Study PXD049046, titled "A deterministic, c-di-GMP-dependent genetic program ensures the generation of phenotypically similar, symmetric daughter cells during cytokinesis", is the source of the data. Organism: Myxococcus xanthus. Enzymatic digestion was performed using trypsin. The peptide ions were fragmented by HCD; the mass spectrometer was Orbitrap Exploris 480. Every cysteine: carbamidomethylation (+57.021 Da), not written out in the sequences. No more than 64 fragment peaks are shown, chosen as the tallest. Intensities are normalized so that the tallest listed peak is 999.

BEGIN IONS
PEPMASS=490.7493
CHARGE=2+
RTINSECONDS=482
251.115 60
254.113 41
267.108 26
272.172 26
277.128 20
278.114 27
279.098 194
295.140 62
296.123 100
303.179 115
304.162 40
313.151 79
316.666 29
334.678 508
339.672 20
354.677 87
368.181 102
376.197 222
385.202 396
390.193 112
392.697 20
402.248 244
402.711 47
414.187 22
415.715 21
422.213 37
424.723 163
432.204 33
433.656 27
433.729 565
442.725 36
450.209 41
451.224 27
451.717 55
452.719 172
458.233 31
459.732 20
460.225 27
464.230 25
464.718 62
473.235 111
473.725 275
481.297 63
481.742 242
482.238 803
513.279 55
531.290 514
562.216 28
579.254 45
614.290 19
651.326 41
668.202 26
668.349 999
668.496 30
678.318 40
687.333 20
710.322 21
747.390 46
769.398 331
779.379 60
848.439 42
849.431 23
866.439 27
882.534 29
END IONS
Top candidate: NPTHEVAGR - near certain
PTMs: none; Elemental formula: C40H65N15O14; Error: +0.5 ppm; Explained intensity: 73%; Bonds covered: 6 of 8; Order taken from the database: A7-R9
Ion assignments:
267.108  HE internal
295.140  b3-H2O+
296.123  b3-NH3+
303.179  y3+
313.151  b3+
334.678  y6++
376.197  y7-H2O++
385.202  y7++
402.248  y4+
422.213  a4+
424.723  y8-H2O++
432.204  b4-H2O+
433.729  y8++
450.209  b4+
481.742  precursor-H2O++
482.238  precursor-NH3++
513.279  y5-H2O+
531.290  y5+
579.254  b5+
651.326  y6-NH3+
668.349  y6+
678.318  b6+
769.398  y7+
848.439  y8-H2O+
849.431  y8-NH3+